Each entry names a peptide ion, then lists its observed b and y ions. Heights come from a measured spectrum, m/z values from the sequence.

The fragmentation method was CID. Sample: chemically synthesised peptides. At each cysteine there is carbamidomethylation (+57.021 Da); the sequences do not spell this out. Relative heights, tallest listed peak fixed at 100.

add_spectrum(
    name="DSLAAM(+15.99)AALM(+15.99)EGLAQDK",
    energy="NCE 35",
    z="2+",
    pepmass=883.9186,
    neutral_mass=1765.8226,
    mzs=np.array([1020.503,1306.602,907.419,461.235,1091.540,631.341,1162.577,1377.639,760.384,1505.697,1007.454,1136.496,1309.613,860.418,747.334,1380.650,390.198,676.297,574.320,1193.518,690.828,726.347,782.889,605.260,1620.724,262.140,1451.687,458.225,655.310,387.187,826.405,316.150,546.274,454.213]),
    intensities=np.array([100,93,91,90,85,79,78,75,69,55,50,46,44,44,40,36,34,33,31,26,25,24,24,19,11,10,9,9,8,6,5,5,2,1]),
    annotation=["y9","b13","y8","y4","y10","y6","y11","b14","y7","b15","b10","b11","y12","b9","b8","y13","y3","b7","y5","b12","y13^2+","y14^2+","y15^2+","b6","b16","y2","y14","b5","y12^2+","b4","y16^2+","b3","y10^2+","y8^2+"]
)

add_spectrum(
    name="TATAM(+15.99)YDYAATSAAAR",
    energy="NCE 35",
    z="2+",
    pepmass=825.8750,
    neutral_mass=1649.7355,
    mzs=np.array([1159.538,739.833,647.347,996.474,718.384,576.310,881.448,475.262,1306.573,770.303,1004.403,689.309,933.366,655.276,388.230,1075.440,653.790,1176.488,1377.610,317.193,492.212,1476.631,775.351,1405.594,246.156,1334.557,1478.658,1263.520,345.177,580.273,274.140,441.227,359.696]),
    intensities=np.array([100,93,84,77,75,67,53,52,51,32,23,23,18,18,16,16,14,14,14,13,11,9,7,5,5,4,4,3,2,2,2,1,1]),
    annotation=["y11","y14^2+","y7","y10","y8","y6","y9","y5","y12","b7","b9","y13^2+","b8","b6","y4","b10","y12^2+","b11","y13","y3","b5","b15","y15^2+","b14","y2","b13","y14","b12","b4","y11^2+","b3","y9^2+","y8^2+"]
)

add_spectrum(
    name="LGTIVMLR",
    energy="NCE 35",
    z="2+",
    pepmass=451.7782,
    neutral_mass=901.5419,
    mzs=np.array([518.312,419.243,631.396,385.245,732.444,484.313,272.160,288.203,789.465,615.353,171.113,175.119,728.438,316.202,395.236,259.660]),
    intensities=np.array([100,44,26,24,23,18,16,11,9,7,6,6,6,1,1,1]),
    annotation=["y4","y3","y5","b4","y6","b5","b3","y2","y7","b6","b2","y1","b7","y5^2+","y7^2+","y4^2+"]
)

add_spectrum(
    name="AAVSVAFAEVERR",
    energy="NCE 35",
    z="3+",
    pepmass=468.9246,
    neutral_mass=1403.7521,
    mzs=np.array([631.846,582.312,489.262,538.796,242.150,143.081,667.365,453.743,460.263,329.182,428.250,646.356,380.209,331.220,499.287,344.690,166.114,688.374,559.331,175.119,280.169,1074.547,615.828,717.393,846.436,977.516,1076.585]),
    intensities=np.array([100,53,14,7,5,5,4,3,2,2,2,2,1,1,1,1,1,1,1,1,1,1,1,1,1,1,1]),
    annotation=["y11^2+","y10^2+","y8^2+","y9^2+","b3","b2","y12^2+","y7^2+","y3","b4","b5","b7","y6^2+","y2","b6","y5^2+","y2^2+","y5","y4","y1","y4^2+","b11","b12^2+","b8","b9","y8","y9"]
)

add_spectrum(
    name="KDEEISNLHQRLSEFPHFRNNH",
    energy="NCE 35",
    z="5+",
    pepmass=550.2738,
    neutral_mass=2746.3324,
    mzs=np.array([682.677,534.760,540.264,642.797,816.373,687.332,687.676,502.214,461.226,615.298,599.281,732.384,344.170,702.330,841.419,517.602,824.391,412.699,356.177,466.562,699.339,777.390,921.444,929.457,609.639,840.421,488.592,465.232,913.955,244.129,384.163,560.616,518.596,351.669,356.842,675.842,373.172,156.077,1066.516,826.747,864.762,408.690,736.699,251.611,270.120,835.411,428.867,308.153,966.490,962.482,1068.512,873.753,1023.512,187.090,275.469,1310.126,1284.587,1194.575,1104.545,192.585,1197.555,1252.613,1123.570,1553.772,1681.831,1296.639,1239.617,1182.596,1397.671]),
    intensities=np.array([100,91,74,38,35,34,34,33,28,24,22,16,16,15,14,14,13,12,12,11,11,11,10,10,10,9,9,8,7,7,7,7,6,6,5,5,5,4,4,4,4,4,4,3,3,3,3,2,2,2,2,2,1,1,1,1,1,1,1,1,1,1,1,1,1,1,1,1,1]),
    annotation=["y16^3+","y8^2+","y4","y10^2+","b7","y5","b17^3+","b4","y7^2+","b5","y9^2+","b12^2+","y5^2+","b6","y13^2+","b13^3+","y6","y6^2+","b9^3+","y11^3+","y11^2+","y12^2+","y7","b8","b15^3+","b14^2+","b12^3+","b8^2+","b15^2+","b2","y3","b14^3+","y12^3+","b6^2+","y8^3+","b11^2+","b3","y1","b9","b20^3+","b21^3+","b7^2+","b18^3+","b4^2+","y2","y20^3+","y10^3+","b5^2+","y15^2+","b16^2+","y8","y21^3+","y16^2+","b3^2+","y6^3+","y21^2+","y10","b10","b18^2+","y3^2+","y9","y20^2+","y18^2+","y12","y13","b21^2+","b20^2+","b19^2+","y11"]
)

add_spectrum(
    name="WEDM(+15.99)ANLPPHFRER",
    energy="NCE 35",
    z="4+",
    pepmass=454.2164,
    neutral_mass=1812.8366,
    mzs=np.array([469.751,526.293,421.225,313.503,763.272,583.315,431.156,578.192,500.246,607.331,351.198,543.260,389.212,316.129,175.119,372.699,649.229,504.235,618.833,460.263,755.848,744.390,876.356,604.264,281.152,230.635,304.162,304.169,692.351,203.115,248.802,1070.461,154.092,814.386,841.443,1051.580,938.495]),
    intensities=np.array([100,36,34,28,25,13,9,9,7,7,7,6,6,5,5,4,2,2,2,2,2,2,2,1,1,1,1,1,1,1,1,1,1,1,1,1,1]),
    annotation=["y7^2+","y8^2+","y6^2+","y7^3+","b6","y9^2+","b3","b4","y12^3+","y4","y8^3+","y13^3+","y9^3+","b2","y1","y5^2+","b5","b12^3+","y10^2+","y3","b12^2+","y5","b7","b10^2+","y6^3+","y3^2+","y2","y4^2+","y11^2+","y4^3+","y5^3+","b9","y3^3+","y13^2+","y6","y8","y7"]
)